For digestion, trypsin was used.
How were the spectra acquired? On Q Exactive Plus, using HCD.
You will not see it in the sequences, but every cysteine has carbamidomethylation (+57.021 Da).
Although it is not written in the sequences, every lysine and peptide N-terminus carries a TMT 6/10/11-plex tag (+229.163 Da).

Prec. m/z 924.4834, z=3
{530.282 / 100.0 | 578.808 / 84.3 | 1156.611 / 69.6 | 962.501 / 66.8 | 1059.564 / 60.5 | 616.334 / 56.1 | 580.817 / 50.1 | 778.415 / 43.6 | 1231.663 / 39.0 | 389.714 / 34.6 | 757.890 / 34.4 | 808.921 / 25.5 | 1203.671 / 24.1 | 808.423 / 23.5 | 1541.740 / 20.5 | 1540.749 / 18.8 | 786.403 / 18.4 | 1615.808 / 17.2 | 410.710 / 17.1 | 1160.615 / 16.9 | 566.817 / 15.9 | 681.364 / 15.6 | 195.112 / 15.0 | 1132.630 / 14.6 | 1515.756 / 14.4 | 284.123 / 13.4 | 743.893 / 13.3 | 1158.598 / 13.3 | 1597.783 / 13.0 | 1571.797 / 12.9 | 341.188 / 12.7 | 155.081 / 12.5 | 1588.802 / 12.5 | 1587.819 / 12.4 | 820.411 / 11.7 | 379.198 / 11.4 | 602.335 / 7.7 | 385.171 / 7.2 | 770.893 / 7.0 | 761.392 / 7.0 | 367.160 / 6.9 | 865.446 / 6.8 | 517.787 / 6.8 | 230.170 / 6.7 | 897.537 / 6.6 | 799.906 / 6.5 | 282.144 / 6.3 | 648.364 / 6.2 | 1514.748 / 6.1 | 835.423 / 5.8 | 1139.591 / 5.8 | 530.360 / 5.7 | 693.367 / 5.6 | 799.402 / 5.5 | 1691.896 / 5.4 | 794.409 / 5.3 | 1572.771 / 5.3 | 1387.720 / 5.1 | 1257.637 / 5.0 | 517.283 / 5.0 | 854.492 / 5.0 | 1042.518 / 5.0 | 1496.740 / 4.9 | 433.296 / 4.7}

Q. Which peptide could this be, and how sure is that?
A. FRDGDLQVAPGETPPPSPPPQPSR
Est. probability: 0.99

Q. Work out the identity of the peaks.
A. 155.08 int. PG | 195.11 int. PP | 230.17 cleaved tag | 282.14 int. PPS | 284.12 int. PGE | 341.19 y6++ | 379.20 int. PPPS | 385.17 int. PGET | 389.71 y7++ | 410.71 b5++ | 530.28 y10++ | 578.81 y11++ | 580.82 b8++ | 616.33 b9++ | 648.36 b3 | 681.36 y6 | 693.37 b11++ | 757.89 b12++ | 761.39 y7-NH3 | 770.89 y15++ | 778.42 y7 | 799.40 b13-H2O++ | 799.91 b13-NH3++ | 808.42 b13++ | 808.92 b13++ M+1 | 820.41 b5 | 865.45 y8 | 962.50 y9 | 1042.52 y10-NH3 | 1059.56 y10 | 1132.63 a8 | 1139.59 y11-NH3 | 1156.61 y11 | 1160.62 b8 | 1203.67 a9 | 1231.66 b9 | 1257.64 y12 | 1496.74 b12-H2O | 1540.75 y15 | 1541.74 y15 M+1 | 1587.82 a13 | 1615.81 b13

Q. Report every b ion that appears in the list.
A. b3, b5, b8, b9, b11, b12 and b13.